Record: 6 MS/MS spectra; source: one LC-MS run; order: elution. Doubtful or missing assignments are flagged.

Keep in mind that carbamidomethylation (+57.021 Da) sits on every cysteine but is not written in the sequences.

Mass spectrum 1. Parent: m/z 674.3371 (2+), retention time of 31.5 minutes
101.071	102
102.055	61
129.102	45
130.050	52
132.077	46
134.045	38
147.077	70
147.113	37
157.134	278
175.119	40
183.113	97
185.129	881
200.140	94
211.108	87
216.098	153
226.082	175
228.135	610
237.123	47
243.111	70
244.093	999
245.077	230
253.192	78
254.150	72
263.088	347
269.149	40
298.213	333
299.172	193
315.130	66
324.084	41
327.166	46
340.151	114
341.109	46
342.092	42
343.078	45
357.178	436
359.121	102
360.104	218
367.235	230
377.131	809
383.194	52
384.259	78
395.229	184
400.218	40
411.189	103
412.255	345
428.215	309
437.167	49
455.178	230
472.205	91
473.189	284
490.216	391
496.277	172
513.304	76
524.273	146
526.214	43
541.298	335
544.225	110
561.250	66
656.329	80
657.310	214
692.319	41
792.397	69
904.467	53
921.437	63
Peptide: no reliable match
Observed mass: 1346.660 Da

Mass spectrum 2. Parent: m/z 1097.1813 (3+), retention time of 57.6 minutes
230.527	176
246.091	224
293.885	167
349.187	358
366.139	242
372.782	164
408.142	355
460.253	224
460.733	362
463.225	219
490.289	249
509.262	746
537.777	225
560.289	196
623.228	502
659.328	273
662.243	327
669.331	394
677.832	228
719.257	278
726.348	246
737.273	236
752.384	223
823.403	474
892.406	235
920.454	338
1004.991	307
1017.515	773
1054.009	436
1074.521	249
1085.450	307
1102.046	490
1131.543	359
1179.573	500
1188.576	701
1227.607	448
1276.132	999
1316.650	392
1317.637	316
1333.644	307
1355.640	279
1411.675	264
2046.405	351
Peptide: unassigned
Observed mass: 3288.522 Da

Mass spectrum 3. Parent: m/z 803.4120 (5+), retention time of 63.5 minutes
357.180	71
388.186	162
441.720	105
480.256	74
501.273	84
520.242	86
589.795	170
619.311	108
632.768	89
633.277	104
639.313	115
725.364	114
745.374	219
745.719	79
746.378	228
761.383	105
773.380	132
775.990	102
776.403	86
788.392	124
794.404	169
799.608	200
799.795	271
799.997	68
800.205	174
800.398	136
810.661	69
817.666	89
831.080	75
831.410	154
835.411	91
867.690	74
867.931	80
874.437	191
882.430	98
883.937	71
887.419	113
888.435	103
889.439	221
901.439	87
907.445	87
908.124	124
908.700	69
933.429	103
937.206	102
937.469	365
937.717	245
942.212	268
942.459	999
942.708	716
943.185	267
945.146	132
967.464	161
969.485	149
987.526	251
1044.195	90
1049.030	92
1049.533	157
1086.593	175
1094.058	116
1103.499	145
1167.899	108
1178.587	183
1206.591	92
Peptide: no reliable match
Observed mass: 4012.024 Da

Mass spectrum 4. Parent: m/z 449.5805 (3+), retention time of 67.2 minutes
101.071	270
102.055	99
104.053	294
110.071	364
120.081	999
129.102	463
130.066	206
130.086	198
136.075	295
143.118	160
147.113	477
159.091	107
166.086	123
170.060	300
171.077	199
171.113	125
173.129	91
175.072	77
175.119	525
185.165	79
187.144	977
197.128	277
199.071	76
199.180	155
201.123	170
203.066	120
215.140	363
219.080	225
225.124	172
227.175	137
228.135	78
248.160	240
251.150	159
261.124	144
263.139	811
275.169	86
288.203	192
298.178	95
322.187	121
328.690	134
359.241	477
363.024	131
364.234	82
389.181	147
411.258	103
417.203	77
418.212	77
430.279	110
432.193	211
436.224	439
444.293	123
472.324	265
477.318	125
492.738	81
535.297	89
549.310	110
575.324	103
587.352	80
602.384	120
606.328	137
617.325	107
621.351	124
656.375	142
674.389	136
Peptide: unidentified
Observed mass: 1345.720 Da

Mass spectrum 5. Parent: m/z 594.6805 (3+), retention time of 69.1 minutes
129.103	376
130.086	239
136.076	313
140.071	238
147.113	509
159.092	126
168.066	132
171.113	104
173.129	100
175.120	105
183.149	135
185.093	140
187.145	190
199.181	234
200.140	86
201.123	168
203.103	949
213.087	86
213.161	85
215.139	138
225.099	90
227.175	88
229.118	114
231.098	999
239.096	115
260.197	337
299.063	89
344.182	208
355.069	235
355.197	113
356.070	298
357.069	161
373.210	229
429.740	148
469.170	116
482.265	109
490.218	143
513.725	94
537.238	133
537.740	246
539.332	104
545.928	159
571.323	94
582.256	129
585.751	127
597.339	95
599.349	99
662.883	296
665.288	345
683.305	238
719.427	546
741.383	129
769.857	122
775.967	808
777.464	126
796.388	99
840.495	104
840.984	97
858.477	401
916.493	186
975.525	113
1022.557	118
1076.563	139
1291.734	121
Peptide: no confident match
Observed mass: 1781.020 Da

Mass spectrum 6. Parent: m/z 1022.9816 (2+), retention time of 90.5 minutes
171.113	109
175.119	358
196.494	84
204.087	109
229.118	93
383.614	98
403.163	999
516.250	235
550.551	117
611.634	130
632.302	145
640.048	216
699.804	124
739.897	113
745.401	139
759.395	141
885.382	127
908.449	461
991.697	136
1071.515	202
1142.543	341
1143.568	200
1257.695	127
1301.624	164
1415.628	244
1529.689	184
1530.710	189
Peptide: no peptide assigned
Observed mass: 2043.949 Da

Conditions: The sample originates from Mus musculus. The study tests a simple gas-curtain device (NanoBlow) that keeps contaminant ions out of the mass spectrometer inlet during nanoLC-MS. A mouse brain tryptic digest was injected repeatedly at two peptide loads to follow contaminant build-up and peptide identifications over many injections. Experimental condition: material: brain tryptic digest; dose: 100 ng peptide injected. Protease used: trypsin. Instrument: Q Exactive (fragmentation by HCD).